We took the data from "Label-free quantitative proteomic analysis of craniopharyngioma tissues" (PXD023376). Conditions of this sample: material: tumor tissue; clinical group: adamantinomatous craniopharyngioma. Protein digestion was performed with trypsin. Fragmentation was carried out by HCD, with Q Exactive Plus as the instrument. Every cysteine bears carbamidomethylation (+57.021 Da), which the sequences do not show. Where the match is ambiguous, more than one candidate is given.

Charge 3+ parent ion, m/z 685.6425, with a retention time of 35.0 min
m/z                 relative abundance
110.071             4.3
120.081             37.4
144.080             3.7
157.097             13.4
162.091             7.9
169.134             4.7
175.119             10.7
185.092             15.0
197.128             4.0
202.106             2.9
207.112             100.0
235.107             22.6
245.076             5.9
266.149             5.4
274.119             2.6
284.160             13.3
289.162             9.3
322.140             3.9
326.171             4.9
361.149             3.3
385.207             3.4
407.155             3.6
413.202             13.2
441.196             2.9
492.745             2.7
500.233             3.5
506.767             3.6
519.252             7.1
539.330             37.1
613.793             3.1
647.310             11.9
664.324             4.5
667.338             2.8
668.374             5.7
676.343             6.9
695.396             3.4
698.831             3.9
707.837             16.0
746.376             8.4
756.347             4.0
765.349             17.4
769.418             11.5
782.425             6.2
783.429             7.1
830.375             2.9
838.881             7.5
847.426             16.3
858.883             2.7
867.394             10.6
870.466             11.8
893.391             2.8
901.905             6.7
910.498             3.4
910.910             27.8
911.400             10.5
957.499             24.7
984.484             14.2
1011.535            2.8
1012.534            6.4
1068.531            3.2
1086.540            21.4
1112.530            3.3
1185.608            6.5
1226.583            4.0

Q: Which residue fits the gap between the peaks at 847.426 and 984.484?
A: The gap equals 137.058 and corresponds to histidine (H), which has a residue mass of 137.059.

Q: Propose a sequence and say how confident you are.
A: SFSGFDSTNQHTVQTENR, 99%

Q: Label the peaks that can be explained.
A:
110.07,immonium H
120.08,immonium F
175.12,y1
207.11,a2
235.11,b2
289.16,y2
322.14,b3
361.15,b4-18
407.16,int SGFD
492.75,y8^2
519.25,y4
613.79,y10^2
647.31,y5
664.32,y11^2
698.83,y12-18^2
707.84,y12^2
746.38,y6
756.35,y13-18^2
765.35,y13^2
830.38,y14-17^2
838.88,y14^2
847.43,y7
858.88,y15-17^2
867.39,y15^2
901.91,y16-18^2
910.91,y16^2
984.48,y8
1226.58,y10

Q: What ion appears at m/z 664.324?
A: The signal at m/z 664.324 corresponds to y11^2, namely the last 11 residues (TNQHTVQTENR), charge 2+.

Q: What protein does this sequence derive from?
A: DnaJ homolog subfamily B member 9 (DNAJB9, Q9UBS3), residues 178 to 195.

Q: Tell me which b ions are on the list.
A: b2 and b3.